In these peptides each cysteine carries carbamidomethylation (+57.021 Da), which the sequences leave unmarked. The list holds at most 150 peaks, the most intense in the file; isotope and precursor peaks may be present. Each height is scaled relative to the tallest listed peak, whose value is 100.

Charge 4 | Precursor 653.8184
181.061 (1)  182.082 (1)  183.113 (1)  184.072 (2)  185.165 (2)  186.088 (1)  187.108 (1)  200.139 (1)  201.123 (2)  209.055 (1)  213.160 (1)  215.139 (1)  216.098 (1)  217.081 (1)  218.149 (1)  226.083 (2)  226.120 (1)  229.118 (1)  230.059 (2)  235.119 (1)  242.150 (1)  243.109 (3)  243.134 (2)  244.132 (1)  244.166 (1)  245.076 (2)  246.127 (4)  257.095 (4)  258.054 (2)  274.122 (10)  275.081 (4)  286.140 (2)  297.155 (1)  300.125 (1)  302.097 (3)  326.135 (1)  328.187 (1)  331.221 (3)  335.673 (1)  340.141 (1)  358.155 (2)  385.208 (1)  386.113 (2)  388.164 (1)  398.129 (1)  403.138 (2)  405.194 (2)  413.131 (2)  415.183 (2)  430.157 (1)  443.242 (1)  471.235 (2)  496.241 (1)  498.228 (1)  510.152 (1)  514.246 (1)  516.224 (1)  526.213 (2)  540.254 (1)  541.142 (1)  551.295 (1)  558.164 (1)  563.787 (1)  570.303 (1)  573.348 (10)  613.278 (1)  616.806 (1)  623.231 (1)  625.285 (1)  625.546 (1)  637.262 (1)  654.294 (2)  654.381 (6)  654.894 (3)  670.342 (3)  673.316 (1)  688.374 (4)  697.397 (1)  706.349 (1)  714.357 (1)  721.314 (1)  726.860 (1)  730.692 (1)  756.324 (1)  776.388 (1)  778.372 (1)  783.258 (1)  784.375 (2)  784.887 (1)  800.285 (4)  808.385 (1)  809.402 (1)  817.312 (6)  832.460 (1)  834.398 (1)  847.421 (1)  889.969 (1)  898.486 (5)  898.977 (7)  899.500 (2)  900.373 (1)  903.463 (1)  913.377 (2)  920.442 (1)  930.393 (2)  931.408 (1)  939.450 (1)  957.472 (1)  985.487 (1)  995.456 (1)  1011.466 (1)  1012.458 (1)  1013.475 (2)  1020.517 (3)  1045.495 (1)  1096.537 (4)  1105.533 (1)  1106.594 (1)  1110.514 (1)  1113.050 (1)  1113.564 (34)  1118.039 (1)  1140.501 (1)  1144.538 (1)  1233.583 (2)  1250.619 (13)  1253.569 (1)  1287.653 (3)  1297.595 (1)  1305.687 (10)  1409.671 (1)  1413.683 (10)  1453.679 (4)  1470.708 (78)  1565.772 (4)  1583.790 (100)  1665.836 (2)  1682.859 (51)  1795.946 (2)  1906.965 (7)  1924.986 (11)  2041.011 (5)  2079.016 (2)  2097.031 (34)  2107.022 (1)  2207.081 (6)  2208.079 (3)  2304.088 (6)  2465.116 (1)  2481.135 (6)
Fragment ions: 331.221 y2 +RR; 573.348 y4 +IE; 688.374 y5 +D; 1113.564 y9; 1250.619 y10 +H; 1413.683 y11 +Y; 1470.708 y12 +G; 1583.790 y13 +L; 1682.859 y14 +V; 1795.946 y15 +L; 898.486 y15^2+; 1924.986 y16 +E; 1020.517 y17^2+ +D; 2097.031 y18 +G; 1113.050 y19^2+ +Q; 625.546 y21^4+ +CN; 274.122 b2 +IC; 388.164 b3 +N; 516.224 b4 +Q; 817.312 b7 +GDE; 930.393 b8 +L; 443.242 y3-NH3; 1096.537 y9-NH3; 1233.583 y10-NH3; 616.806 y10-H2O^2+; 1453.679 y12-NH3; 726.860 y12-H2O^2+; 1565.772 y13-H2O; 1665.836 y14-NH3; 889.969 y15-NH3^2+; 1906.965 y16-H2O; 2079.016 y18-H2O; 2207.081 y19-H2O; 2481.135 y21-H2O; 800.285 b7-NH3; 913.377 b8-NH3; 1011.466 b9-H2O; 246.127 a2; 185.165 LV-CO internal; 186.088 QG internal; 201.123 DI-CO internal; 213.160 LV internal; 215.139 EL-CO internal; 217.081 DE-CO internal; 226.120 PQ internal; 229.118 DI internal; 235.119 HP internal; 243.109 NQ internal; 243.134 EL internal; 245.076 DE internal; 275.081 CN internal; 297.155 PQA internal; 302.097 GDE internal; 403.138 CNQ internal; 415.183 GDEL internal; 430.157 QGDE internal; 471.235 LGYH internal; 2208.079 y19-H2O isotope
Suggested sequence: ICNQGDELVLGYHPQAEDIERR (confidence 0.99)
Mods: only the fixed ones; Formula: C110H174N34O38S; Mass error: -0.2 ppm; Matched intensity: 80%; Bond coverage: 16 of 21; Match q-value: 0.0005; Protein's organism: Nematostella vectensis; Observed mass: 2611.244 Da; Order not fixed by the main ion series: P14-E17, I19-E20

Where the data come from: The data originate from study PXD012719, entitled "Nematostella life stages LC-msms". The biological material was derived from Nematostella vectensis. Protein cleavage by trypsin. Note that the instrument was Q Exactive. The software merged each recognised isotope cluster into one peak at charge 1.